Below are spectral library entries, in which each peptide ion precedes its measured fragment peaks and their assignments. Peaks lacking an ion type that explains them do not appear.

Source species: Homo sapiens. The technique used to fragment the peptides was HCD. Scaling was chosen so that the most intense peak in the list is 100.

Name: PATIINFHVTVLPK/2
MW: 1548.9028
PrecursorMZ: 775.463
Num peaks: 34
110.072 18 imm(H)
120.082 39 imm(F)
129.103 57 y1-H2O
130.087 22 y1-NH3
141.103 29 a2
147.114 44 y1
169.098 48 b2
173.129 11 VT-CO internal
183.115 10 VT-H2O internal
185.166 22 VL-CO internal
187.145 19 TI-CO internal
197.130 9 TI-H2O internal
201.124 10 VT internal
211.145 9 LP internal
213.161 9 VL internal
215.141 20 TI internal
226.157 33 y2-H2O
244.167 100 y2
252.136 57 b3-H2O
270.148 55 b3
355.236 29 a4
357.251 18 y3
365.223 36 b4-H2O
383.230 45 b4
399.182 8 NFH internal
478.306 9 b5-H2O
557.370 20 y5
793.493 21 y7
894.483 21 b8
940.574 10 y8
1054.609 23 y9
1167.683 21 y10
1175.649 9 b11-H2O
1306.756 9 b12
ID confidence: 0.99